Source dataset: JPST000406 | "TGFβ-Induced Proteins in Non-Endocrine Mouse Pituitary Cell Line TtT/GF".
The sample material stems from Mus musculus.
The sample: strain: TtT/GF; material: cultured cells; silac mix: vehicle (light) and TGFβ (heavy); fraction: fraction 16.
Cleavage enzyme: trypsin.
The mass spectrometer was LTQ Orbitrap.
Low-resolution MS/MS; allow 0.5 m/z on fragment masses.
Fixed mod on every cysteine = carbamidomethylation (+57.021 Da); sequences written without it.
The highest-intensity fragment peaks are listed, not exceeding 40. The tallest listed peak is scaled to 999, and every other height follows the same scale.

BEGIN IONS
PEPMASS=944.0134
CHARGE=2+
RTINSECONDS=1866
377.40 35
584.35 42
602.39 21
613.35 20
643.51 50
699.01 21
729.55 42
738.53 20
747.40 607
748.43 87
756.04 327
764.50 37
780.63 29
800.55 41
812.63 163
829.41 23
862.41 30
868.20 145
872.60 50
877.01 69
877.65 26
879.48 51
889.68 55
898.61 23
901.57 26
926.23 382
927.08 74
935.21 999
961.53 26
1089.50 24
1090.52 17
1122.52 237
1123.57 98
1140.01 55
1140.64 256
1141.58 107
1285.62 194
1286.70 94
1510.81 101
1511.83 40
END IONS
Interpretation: EK[+6.0201]LPQPVQVDPVTHCK[+6.0201]
Est. probability: 0.99
Other possibilities: n/a
Calculated monoisotopic mass: 1886.0123 Da | Explained intensity: 77% | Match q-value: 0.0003 | Species: Mus musculus | Precursor neutral mass: 1886.012 Da | Residues the ladder does not order: P4-Q5, P6-V7, P11-C15
Matched peaks: 747.40 = y6, 862.41 = y7, 961.53 = y8, 1089.50 = y9, 1285.62 = y11, 643.51 = y11++, 1510.81 = y13, 756.04 = y13++, 812.63 = y14++, 879.48 = y15++, 377.40 = b3, 602.39 = b5, 1140.64 = b10, 868.20 = b15++, 584.35 = b5-H2O, 1122.52 = b10-H2O, 898.61 = a8, 935.21 = precursor-H2O++, 748.43 = y6 iso1, 1090.52 = y9 iso1, 1141.58 = b10 iso1, 1286.70 = y11 iso1, 1511.83 = y13 iso1